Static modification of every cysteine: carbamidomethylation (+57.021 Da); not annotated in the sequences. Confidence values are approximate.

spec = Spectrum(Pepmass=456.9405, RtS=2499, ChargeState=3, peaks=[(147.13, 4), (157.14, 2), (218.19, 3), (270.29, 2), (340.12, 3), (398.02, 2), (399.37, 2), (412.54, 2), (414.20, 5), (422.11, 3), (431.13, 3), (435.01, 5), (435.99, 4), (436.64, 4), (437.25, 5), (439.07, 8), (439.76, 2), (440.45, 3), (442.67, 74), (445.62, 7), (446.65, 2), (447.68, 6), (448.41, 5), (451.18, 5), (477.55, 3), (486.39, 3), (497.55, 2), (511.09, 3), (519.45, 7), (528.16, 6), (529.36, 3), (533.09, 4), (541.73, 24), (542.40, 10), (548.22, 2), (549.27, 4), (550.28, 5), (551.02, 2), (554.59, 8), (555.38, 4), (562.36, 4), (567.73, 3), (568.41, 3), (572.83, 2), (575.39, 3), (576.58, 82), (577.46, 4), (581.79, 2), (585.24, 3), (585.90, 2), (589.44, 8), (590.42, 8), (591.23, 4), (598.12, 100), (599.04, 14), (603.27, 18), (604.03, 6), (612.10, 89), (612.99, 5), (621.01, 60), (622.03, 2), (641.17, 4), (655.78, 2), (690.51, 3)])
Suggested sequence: (+43.01)-ILPRRVTGTNAK
Confidence: good, 85%
Mods: carbamylation on the N-terminus
Calculated monoisotopic mass: 1367.7997 Da
Mass error: -0.0 ppm
Cleavages seen: 5 of 11
Protein: Small ribosomal subunit protein bS18 (rpsR, P21475)
Location: 44-55
Taxon: Bacillus subtilis
Observed mass: 1367.800 Da
Peak assignments: [(147.13, "y1"), (157.14, "b1"), (218.19, "y2"), (270.29, "b2"), (541.73, "y10-H2O 2+ or y10-NH3 2+"), (576.58, "b10 2+"), (603.27, "b11-H2O 2+ or b11-NH3 2+"), (612.10, "b11 2+"), (690.51, "y7")]

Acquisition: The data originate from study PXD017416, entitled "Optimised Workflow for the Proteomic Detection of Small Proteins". Species sampled: Bacillus subtilis subsp. subtilis str. 168. Conditions of this sample: strain: 168 trp+; material: cells; extract: Lys-C digest; method: LTQ Orbitrap Elite, CID. The fragmentation method was CID. Fragment masses are of low resolution, good to about 0.5 m/z.